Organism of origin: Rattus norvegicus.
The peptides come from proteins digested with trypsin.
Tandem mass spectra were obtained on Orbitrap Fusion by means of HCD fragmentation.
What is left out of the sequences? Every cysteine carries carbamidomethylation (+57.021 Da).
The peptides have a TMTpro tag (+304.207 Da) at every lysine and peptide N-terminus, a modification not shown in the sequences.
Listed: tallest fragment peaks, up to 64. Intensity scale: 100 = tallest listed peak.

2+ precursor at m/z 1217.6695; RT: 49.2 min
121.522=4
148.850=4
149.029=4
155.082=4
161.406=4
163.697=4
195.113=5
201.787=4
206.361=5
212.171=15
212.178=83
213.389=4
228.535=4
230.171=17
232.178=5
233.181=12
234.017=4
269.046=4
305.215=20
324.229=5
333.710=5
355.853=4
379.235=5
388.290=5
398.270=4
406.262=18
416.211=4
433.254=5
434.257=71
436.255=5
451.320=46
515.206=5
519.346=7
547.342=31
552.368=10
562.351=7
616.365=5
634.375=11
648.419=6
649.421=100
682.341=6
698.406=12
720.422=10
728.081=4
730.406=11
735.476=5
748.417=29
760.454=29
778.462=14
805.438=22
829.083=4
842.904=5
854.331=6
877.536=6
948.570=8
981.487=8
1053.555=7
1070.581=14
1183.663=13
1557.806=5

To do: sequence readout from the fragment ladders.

The 2+ precursor at m/z 1217.6695 corresponds to a neutral mass of 2433.324 Da.

y-ion ladder, read starting at the C-terminus, from H2O plus a proton (19.018):
y1 451.320: +432.302 = K(+304.21)
y2 552.368: +101.048 = T
y3 649.421: +97.053 = P
y4 778.462: +129.041 = E
y5 877.536: +99.074 = V
y6 948.570: +71.034 = A
From the last y ion to the intact peptide (MH+): 1485.76 = unidentified residues

b series | from N-terminus | start H+ (1.007):
b1 434.257: +433.250 = E with the terminal +304.21
b2 547.342: +113.085 = L/I
b3 634.375: +87.033 = S
b4 748.417: +114.042 = N
b5 805.438: +57.021 = G
b(n) 1070.581: +265.143 = unidentified residues
b(n) 1183.663: +113.082 = L/I
b(n) 1557.806: +374.143 = unidentified residues

The complement of y 948.570 lies 303.11 from b 1183.663: unidentified residues

From these steps alone: ELSNG{265.143}L{303.11}AVEPTK. Any L could be I.

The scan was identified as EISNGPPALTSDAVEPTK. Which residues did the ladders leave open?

265.143 Da is PPA, whose residues add up to 265.143.
303.11 Da is TSD, whose residues add up to 303.107.
The whole peptide comes to 2433.325 Da, against 2433.324 measured.

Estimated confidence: 0.99
Labelled peaks:
155.082 → int GP
195.113 → int PP
305.215 → intact tag
379.235 → int PPAL
406.262 → a1
434.257 → b1
451.320 → y1
519.346 → a2
547.342 → b2
552.368 → y2
616.365 → b3-H2O
634.375 → b3
649.421 → y3
720.422 → a4
730.406 → b4-H2O
748.417 → b4
760.454 → y4-H2O
778.462 → y4
805.438 → b5
877.536 → y5
948.570 → y6
1053.555 → b8-NH3
1070.581 → b8
1183.663 → b9
1557.806 → b13